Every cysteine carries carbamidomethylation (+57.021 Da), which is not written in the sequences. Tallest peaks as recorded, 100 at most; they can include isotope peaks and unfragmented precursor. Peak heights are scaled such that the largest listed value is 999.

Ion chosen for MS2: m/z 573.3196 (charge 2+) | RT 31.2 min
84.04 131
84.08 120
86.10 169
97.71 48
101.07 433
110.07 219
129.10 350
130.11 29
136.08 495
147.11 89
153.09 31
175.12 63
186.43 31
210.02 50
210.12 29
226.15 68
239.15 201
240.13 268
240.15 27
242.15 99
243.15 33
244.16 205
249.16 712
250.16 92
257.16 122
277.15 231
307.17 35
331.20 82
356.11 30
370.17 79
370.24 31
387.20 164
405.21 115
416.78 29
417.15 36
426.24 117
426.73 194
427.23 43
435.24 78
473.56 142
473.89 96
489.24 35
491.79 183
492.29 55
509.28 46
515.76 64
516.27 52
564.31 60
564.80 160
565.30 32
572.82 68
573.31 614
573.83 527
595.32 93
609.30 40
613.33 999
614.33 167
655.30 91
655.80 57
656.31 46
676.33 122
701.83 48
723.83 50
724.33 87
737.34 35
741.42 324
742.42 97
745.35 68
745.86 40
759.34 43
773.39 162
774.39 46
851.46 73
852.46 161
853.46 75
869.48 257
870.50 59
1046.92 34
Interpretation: YLQKPGQSPK
Match confidence: 0.99
Mods: none
Elemental formula: C52H84N14O15
Monoisotopic mass: 1144.6241 Da
Mass error: +0.5 ppm
Cleavages seen: 8 of 9
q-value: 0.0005
Neutral mass: 1144.625 Da
Fragment annotation: y(1) (147.11) | y(2) (244.16) | y(3) (331.20) | y(5) (516.27) | y(6) (613.33) | y(6)^2+ (307.17) | y(7) (741.42) | y(8) (869.48) | y(8)^2+ (435.24) | y(9)^2+ (491.79) | b(2) (277.15) | b(3) (405.21) | y(1)-H2O (129.10) | y(2)-H2O (226.15) | y(6)-H2O (595.32) | y(8)-H2O (851.46) | y(8)-NH3 (852.46) | y(8)-H2O^2+ (426.24) | y(8)-NH3^2+ (426.73) | b(3)-H2O (387.20) | a(2) (249.16) | parent-H2O^2+ (564.31) | parent-NH3^2+ (564.80) | parent^2+ (573.31) | internal LQ (242.15) | internal QK (257.16) | internal PGQS (370.17) | internal LQK (370.24) | immonium Q-NH3 (84.04) | immonium K-NH3 (84.08) | immonium L/I (86.10) | immonium Q (101.07) | immonium Y (136.08) | y(1)-H2O isotope (130.11) | internal LQ isotope (243.15) | a(2) isotope (250.16) | y(8)-NH3^2+ isotope (427.23) | y(9)^2+ isotope (492.29) | parent-NH3^2+ isotope (565.30) | y(6) isotope (614.33) | y(8)-NH3 isotope (853.46)

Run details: The study covers Homo sapiens and Mus musculus. Protease used: trypsin. These spectra were measured on Q Exactive.